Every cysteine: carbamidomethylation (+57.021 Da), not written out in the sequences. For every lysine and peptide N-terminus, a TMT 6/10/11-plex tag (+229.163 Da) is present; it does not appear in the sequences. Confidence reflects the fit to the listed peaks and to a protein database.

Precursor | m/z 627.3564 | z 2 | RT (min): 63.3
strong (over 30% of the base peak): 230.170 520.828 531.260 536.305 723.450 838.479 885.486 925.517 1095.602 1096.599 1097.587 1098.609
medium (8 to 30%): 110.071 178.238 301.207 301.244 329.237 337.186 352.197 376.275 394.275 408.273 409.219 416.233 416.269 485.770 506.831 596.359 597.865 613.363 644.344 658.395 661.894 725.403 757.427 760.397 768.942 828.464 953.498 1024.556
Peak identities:
mz,ion
723.450,y_7
838.479,y_8
953.498,y_9
301.207,b_1
416.233,b_2
531.260,b_3
644.344,b_4
757.427,b_5
828.464,b_6
885.486,b_7
352.197,y_3-NH3
409.219,y_4-NH3
230.170,intact tag
Best candidate: ADDILAGPPR, probability 99%
Modified residues: only the fixed ones; Molecular formula: C52[13C]4H93N14[15N]O17; Theoretical neutral mass: 1252.6978 Da; Mass error: +0.3 ppm; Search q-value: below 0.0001; Source protein: Thrombospondin-like N-terminal domain-containing protein (COL18A1, A0ABI7ZPG2); Protein positions: 1267-1276

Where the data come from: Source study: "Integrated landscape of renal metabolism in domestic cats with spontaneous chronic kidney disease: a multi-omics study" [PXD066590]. The analysed material came from Felis catus. Experimental condition: material: kidney cortex. Proteolytic enzyme: trypsin. Mass spectrometer: Orbitrap Fusion Lumos.